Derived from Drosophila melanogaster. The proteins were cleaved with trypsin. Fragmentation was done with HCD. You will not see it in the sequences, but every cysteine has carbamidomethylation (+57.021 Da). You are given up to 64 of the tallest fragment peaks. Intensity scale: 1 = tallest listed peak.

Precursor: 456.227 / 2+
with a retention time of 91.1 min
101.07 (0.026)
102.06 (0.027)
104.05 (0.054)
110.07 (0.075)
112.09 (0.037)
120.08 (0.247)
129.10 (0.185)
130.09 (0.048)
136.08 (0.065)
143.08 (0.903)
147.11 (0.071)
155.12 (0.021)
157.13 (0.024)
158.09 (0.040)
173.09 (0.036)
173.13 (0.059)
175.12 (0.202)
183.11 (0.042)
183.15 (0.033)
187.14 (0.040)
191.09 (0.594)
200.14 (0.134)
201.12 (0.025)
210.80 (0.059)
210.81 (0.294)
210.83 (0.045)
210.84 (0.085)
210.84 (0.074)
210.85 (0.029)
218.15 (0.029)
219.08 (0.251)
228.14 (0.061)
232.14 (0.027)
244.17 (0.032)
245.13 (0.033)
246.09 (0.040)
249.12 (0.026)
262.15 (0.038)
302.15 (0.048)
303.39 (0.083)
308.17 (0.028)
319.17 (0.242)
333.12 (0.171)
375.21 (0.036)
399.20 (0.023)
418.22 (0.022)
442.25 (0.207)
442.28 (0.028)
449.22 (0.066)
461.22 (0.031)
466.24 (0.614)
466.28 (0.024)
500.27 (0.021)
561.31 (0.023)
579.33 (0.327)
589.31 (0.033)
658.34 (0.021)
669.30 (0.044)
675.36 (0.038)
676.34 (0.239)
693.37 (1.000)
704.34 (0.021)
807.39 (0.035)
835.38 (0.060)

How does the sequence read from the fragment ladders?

The precursor ion (m/z 456.227, charge 2+) has a neutral mass of 910.439 Da.

Stepping through the y ions from the C-terminus, beginning from water plus a proton (19.018):
y1 175.12: +156.10 = R
y2 262.15: +87.03 = S
y3 319.17: +57.02 = G
y4 466.24: +147.07 = F
y5 579.33: +113.09 = L/I
y6 693.37: +114.04 = N
Subtracting the last y ion from MH+: 218.08 = a gap that may be A + M(+15.99), or M + S (this step gives no order)

For the b series, read from the N-terminus and start from a proton (1.007):
b2 219.08: +218.07 = a gap that may be A + M(+15.99), or M + S (this step gives no order)
b3 333.12: +114.04 = N

These singly charged ions give only part of the sequence: <gap 218.07>NLFGSR. L is written for L/I.

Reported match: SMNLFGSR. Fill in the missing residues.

The gap of 218.07 is SM, calculated 218.073.
Whole peptide: calculated 910.433 Da, measured 910.439.

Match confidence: very high, 99%
Ion assignments: 693.37: y6; 466.24: y4; 191.09: a2; 579.33: y5; 219.08: b2; 120.08: immonium F; 319.17: y3; 676.34: y6-NH3; 175.12: y1; 333.12: b3; 200.14: int(NL-CO); 449.22: y4-NH3; 228.14: int(NL); 104.05: immonium M; 302.15: y3-NH3; 246.09: int(MN); 158.09: y1-NH3; 262.15: y2; 675.36: y6-H2O; 112.09: immonium R-NH3; 375.21: int(NLF); 807.39: y7-NH3; 245.13: y2-NH3; 561.31: y5-H2O